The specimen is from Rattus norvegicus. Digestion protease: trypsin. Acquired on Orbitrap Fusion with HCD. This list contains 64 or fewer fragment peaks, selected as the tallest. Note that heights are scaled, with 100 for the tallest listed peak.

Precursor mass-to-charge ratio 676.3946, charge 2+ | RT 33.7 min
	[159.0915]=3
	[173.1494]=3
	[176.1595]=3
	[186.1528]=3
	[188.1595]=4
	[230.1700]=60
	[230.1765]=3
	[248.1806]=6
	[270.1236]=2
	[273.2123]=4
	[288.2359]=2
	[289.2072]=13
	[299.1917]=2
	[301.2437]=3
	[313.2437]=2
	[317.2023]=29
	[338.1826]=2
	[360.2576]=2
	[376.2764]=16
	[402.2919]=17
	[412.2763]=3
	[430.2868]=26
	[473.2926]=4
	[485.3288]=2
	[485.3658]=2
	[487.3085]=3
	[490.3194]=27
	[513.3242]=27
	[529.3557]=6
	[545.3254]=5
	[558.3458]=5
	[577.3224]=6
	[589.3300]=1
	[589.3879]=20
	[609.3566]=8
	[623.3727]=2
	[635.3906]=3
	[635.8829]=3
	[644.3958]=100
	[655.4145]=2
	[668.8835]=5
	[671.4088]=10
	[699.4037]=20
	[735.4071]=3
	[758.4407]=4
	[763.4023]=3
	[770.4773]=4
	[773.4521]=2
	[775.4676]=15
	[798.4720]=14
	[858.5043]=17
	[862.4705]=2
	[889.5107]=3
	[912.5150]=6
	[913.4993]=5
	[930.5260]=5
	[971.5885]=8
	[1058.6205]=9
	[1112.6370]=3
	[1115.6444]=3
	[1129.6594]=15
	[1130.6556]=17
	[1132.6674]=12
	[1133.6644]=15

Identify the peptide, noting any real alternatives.
[+229.1629]-SLM[+15.9949]WVNK[+229.1629] - 99%

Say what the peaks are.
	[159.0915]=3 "imm(W)"
	[173.1494]=3 "?"
	[176.1595]=3 "?"
	[186.1528]=3 "?"
	[188.1595]=4 "?"
	[230.1700]=60 "tag ion"
	[230.1765]=3 "?"
	[248.1806]=6 "?"
	[270.1236]=2 "?"
	[273.2123]=4 "?"
	[288.2359]=2 "?"
	[289.2072]=13 "a(1)+"
	[299.1917]=2 "?"
	[301.2437]=3 "?"
	[313.2437]=2 "?"
	[317.2023]=29 "b(1)+"
	[338.1826]=2 "?"
	[360.2576]=2 "?"
	[376.2764]=16 "y(1)+"
	[402.2919]=17 "a(2)+"
	[412.2763]=3 "b(2)-H2O+"
	[430.2868]=26 "b(2)+"
	[473.2926]=4 "y(2)-NH3+"
	[485.3288]=2 "?"
	[485.3658]=2 "?"
	[487.3085]=3 "?"
	[490.3194]=27 "y(2)+"
	[513.3242]=27 "b(3)-CH4SO+"
	[529.3557]=6 "?"
	[545.3254]=5 "?"
	[558.3458]=5 "?"
	[577.3224]=6 "b(3)+"
	[589.3300]=1 "?"
	[589.3879]=20 "y(3)+"
	[609.3566]=8 "?"
	[623.3727]=2 "?"
	[635.3906]=3 "?"
	[635.8829]=3 "?"
	[644.3958]=100 "precursor-CH4SO++"
	[655.4145]=2 "?"
	[668.8835]=5 "?"
	[671.4088]=10 "?"
	[699.4037]=20 "b(4)-CH4SO+"
	[735.4071]=3 "a(4)+"
	[758.4407]=4 "y(4)-NH3+"
	[763.4023]=3 "b(4)+"
	[770.4773]=4 "?"
	[773.4521]=2 "?"
	[775.4676]=15 "y(4)+"
	[798.4720]=14 "b(5)-CH4SO+"
	[858.5043]=17 "y(5)-CH4SO+"
	[862.4705]=2 "b(5)+"
	[889.5107]=3 "?"
	[912.5150]=6 "b(6)-CH4SO+"
	[913.4993]=5 "?"
	[930.5260]=5 "?"
	[971.5885]=8 "y(6)-CH4SO+"
	[1058.6205]=9 "?"
	[1112.6370]=3 "?"
	[1115.6444]=3 "?"
	[1129.6594]=15 "?"
	[1130.6556]=17 "?"
	[1132.6674]=12 "?"
	[1133.6644]=15 "?"